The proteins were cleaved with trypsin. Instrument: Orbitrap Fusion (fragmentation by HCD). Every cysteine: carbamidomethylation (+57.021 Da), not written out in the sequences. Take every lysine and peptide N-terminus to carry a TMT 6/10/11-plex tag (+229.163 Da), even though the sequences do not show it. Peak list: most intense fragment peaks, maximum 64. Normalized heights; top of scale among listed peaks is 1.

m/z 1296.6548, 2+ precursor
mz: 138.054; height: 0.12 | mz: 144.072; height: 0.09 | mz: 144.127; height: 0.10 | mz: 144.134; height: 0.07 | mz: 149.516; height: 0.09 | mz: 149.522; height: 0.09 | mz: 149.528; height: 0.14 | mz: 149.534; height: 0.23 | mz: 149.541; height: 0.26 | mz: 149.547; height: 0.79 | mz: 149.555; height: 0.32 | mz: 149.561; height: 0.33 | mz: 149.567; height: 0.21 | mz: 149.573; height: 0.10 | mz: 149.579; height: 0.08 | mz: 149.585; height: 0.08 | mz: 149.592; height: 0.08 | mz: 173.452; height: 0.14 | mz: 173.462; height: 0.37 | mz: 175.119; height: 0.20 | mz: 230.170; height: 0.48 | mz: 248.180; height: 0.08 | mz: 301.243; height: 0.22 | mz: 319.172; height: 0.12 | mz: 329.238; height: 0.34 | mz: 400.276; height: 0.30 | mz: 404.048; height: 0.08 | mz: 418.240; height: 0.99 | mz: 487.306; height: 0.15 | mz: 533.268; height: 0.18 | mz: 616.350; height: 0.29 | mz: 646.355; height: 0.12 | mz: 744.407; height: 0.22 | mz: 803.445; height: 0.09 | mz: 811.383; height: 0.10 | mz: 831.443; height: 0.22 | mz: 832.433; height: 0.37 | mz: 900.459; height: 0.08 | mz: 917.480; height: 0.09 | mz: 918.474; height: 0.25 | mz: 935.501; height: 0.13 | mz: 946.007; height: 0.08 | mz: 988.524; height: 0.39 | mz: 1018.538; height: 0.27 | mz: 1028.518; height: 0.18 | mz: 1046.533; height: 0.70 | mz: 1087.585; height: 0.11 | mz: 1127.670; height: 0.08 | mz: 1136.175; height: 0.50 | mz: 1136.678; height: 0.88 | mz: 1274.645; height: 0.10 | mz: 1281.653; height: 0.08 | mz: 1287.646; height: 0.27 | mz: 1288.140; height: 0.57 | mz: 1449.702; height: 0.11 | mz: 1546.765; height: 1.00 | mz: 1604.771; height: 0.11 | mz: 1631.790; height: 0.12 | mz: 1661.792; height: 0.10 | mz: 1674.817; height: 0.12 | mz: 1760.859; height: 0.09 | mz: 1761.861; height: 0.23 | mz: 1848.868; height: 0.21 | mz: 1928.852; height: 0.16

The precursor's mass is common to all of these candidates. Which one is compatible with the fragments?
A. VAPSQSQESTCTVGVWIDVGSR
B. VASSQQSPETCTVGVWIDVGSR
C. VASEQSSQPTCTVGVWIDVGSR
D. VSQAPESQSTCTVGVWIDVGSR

C - VASEQSSQPTCTVGVWIDVGSR.

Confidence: 0.99
Interpreted peaks: y1 175.119, whole tag 230.170, a1 301.243, y3 319.172, b1 329.238, b2 400.276, y4 418.240, b3 487.306, y5 533.268, b4 616.350, y6 646.355, b5 744.407, a6 803.445, b6 831.443, y7 832.433, b7-H2O 900.459, b7 918.474, y9 988.524, a8 1018.538, b8-H2O 1028.518, b8 1046.533, y10 1087.585, precursor-H2O^2 1287.646, precursor-NH3^2 1288.140, y13 1449.702, y14 1546.765, b13 1604.771, b14 1661.792, y15 1674.817, b15 1760.859, y16 1761.861, y17 1848.868